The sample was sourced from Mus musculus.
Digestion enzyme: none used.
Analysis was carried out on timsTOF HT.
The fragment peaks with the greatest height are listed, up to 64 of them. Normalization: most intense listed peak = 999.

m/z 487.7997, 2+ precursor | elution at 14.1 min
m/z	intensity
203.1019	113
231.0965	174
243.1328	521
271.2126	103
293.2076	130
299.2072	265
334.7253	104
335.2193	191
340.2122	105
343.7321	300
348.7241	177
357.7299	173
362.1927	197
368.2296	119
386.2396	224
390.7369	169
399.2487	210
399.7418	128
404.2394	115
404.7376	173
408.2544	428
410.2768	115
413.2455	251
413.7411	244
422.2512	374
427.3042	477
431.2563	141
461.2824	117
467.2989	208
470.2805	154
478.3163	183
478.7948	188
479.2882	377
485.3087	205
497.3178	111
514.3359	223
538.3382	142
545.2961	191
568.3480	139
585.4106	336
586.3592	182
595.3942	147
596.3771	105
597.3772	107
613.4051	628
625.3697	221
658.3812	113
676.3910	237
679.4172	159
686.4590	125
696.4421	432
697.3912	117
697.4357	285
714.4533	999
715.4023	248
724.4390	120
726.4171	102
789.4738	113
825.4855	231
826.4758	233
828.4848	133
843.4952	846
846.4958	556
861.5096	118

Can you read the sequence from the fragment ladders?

Neutral mass 973.585 Da (precursor m/z 487.7997, 2+).

The y ions, taken from the C-terminus, build up from water plus a proton (19.018):
y ion 362.1927: +343.1749 = an open gap
y ion 676.3910: +314.1983 = an open gap
y ion 789.4738: +113.0828 = L/I
y ion 846.4958: +57.0220 = G
From the final y ion to the whole peptide (MH+): 128.10 = K

The b series is read from the N-terminus and starts from a proton (1.007):
b ion 299.2072: +298.1999 = an open gap
b ion 427.3042: +128.0970 = K
b ion 514.3359: +87.0317 = S
b ion 613.4051: +99.0692 = V
b ion 714.4533: +101.0482 = T
b ion 843.4952: +129.0419 = E
Beyond the last b ion, up to the whole peptide (MH+, less water): 113.09 = L/I

The peptide in the match is KGIKSVTEL, at 973.581 Da by calculation. Telling L from I takes more than these masses.

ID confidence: near certain, 99%
Peak labels: 362.1927 [y3], 676.3910 [y6], 789.4738 [y7], 846.4958 [y8], 299.2072 [b3], 427.3042 [b4], 514.3359 [b5], 613.4051 [b6], 714.4533 [b7], 357.7299 [b7^2+], 843.4952 [b8], 422.2512 [b8^2+], 243.1328 [y2-18], 658.3812 [y6-18], 386.2396 [y7-18^2+], 828.4848 [y8-18], 410.2768 [b4-17], 595.3942 [b6-18], 596.3771 [b6-17], 696.4421 [b7-18], 348.7241 [b7-18^2+], 825.4855 [b8-18], 826.4758 [b8-17], 413.2455 [b8-18^2+], 413.7411 [b8-17^2+], 271.2126 [a3], 585.4106 [a6], 686.4590 [a7], 478.7948 [precursor-18^2+], 479.2882 [precursor-17^2+], 203.1019 [int TE-28], 231.0965 [int TE]